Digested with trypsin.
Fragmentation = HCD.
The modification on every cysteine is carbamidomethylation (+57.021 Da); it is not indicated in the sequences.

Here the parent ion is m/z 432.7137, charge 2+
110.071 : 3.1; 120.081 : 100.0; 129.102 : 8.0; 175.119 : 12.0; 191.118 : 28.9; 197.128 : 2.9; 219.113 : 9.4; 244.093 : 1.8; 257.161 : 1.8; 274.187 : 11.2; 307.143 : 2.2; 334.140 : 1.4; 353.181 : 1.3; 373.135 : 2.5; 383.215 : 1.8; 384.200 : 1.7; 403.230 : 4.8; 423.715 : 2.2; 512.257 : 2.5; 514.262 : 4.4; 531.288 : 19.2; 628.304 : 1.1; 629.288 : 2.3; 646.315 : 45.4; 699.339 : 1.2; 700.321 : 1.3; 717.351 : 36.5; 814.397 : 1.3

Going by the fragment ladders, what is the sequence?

Precursor m/z 432.7137, charge 2+, neutral mass 863.413 Da.

y fragments, read from the C-terminus, starting with one water and one proton (19.018):
y1 175.119: +156.101 = R
y2 274.187: +99.068 = V
y3 403.230: +129.043 = E
y4 531.288: +128.058 = Q
y5 646.315: +115.027 = D
y6 717.351: +71.036 = A
From the final y ion to the whole peptide (MH+): 147.07 = F

Take a proton (1.007) as the start and read the b series from the N-terminus:
b2 219.113: +218.106 = a mass that would fit A + F
b3 334.140: +115.027 = D

Matched to FADQEVR, 863.414 Da calc.

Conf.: almost certain, 99%
Assigned peaks: 175.119 y1, 274.187 y2, 403.230 y3, 531.288 y4, 646.315 y5, 717.351 y6, 219.113 b2, 334.140 b3, 257.161 y2-NH3, 514.262 y4-NH3, 628.304 y5-H2O, 629.288 y5-NH3, 699.339 y6-H2O, 700.321 y6-NH3, 191.118 a2, 244.093 int DQ, 373.135 int DQE, 120.081 immonium F